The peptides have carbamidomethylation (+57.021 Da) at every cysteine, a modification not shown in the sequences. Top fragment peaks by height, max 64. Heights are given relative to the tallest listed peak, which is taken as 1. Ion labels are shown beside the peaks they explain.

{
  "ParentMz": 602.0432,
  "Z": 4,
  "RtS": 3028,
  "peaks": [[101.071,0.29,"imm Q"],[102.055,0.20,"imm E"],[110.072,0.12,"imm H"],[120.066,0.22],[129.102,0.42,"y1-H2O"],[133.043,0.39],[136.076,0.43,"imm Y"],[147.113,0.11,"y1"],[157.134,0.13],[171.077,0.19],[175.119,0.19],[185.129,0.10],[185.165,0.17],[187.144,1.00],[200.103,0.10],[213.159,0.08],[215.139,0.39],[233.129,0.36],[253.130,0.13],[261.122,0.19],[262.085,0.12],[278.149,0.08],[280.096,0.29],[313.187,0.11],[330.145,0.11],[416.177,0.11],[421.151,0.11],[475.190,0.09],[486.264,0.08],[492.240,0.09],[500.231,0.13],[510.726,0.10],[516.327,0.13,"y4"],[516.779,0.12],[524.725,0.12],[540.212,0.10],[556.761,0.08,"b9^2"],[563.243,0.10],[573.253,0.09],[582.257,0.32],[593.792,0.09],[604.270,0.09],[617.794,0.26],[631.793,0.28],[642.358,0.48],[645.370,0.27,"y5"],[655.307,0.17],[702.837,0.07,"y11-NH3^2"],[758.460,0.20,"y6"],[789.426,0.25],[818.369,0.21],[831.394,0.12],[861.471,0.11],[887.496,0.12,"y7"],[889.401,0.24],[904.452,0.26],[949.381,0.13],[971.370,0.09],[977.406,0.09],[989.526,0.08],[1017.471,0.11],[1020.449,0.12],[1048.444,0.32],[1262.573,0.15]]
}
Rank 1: TKHTQQMEQYNEELENVRK
Probability: 0.90
PTMs: none; Elemental formula: C100H161N31O36S; Precursor mass error: -0.2 ppm; Share of listed intensity explained: 20%; Bond coverage: 6 of 18; Measured neutral mass: 2404.144 Da
Another precursor seems to contribute: GDKDFPEAAVR [z=2] - y1 at 175.12, b4 at 416.18, y6 at 642.36, y7 at 789.43, y8 at 904.45

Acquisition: The sample derives from Dreissena rostriformis bugensis. Recorded for this sample: material: digestive gland. The protease here was trypsin. Measured on Q Exactive HF-X.